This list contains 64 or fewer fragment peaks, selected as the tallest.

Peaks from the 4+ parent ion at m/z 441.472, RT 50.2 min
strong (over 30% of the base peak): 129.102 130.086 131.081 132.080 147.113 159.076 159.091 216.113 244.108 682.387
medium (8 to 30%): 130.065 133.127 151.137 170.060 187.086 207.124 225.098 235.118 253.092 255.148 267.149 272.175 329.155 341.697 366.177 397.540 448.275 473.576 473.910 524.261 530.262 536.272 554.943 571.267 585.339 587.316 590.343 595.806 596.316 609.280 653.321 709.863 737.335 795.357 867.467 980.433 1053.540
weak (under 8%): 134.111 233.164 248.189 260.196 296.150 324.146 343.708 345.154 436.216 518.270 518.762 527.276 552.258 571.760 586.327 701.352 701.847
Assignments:
* 147.113 = y1
* 260.196 = y2
* 448.275 = y4
* 585.339 = y5
* 682.387 = y6
* 341.697 = y6²⁺
* 867.467 = y8
* 1053.540 = y9
* 527.276 = y9²⁺
* 595.806 = y10²⁺
* 397.540 = y10³⁺
* 653.321 = y11²⁺
* 709.863 = y12²⁺
* 473.576 = y12³⁺
* 159.076 = b2
* 345.154 = b3
* 129.102 = y1-H2O
* 130.086 = y1-NH3
* 518.270 = y9-H2O²⁺
* 518.762 = y9-NH3²⁺
* 701.352 = y12-NH3²⁺
* 131.081 = a2
* 207.124 = int PH-CO
* 216.113 = int GW-CO
* 225.098 = int HS
* 235.118 = int PH
* 244.108 = int GW
* 253.092 = int DH
* 296.150 = int HW-CO
* 324.146 = int HW
* 366.177 = int LDH
* 552.258 = int WLDH
* 159.091 = W immonium
* 473.910 = y12³⁺ iso1
Sequence: TGWLDHWGQPHSTIK (almost certain, 99%)
Theoretical neutral mass: 1761.8587 Da; Explained intensity: 67%; Organism: Homo sapiens; Neutral mass: 1761.859 Da

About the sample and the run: This one is from Homo sapiens. MS/MS fragmentation: HCD.